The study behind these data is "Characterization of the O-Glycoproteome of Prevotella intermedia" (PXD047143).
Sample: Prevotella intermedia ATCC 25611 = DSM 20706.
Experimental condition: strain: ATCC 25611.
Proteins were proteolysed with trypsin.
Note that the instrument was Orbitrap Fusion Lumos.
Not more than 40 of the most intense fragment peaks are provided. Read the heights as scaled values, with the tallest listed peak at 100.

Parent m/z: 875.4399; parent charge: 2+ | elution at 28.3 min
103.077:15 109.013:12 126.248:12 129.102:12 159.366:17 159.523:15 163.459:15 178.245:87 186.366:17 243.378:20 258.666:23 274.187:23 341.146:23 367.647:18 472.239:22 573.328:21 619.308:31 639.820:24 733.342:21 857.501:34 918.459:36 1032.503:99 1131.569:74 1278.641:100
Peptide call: AGETLFVNK(cam)NSEEVR (0.90)
PTMs: carbamidomethylation on K9; Elemental formula: C74H120N22O27; Precursor error: -2.3 ppm; Cleavages seen: 7 of 14; Observed mass: 1748.865 Da; Stretches of unproven order: A1-L5, S11-E13, V14-R15
Ion assignments:
| m/z | ion |
|---|---|
| 274.187 | y2 |
| 341.146 | b4-H2O |
| 472.239 | b5 |
| 619.308 | b6 |
| 639.820 | y10++ |
| 733.342 | y6 |
| 918.459 | y7 |
| 1032.503 | y8 |
| 1131.569 | b10 |
| 1278.641 | y10 |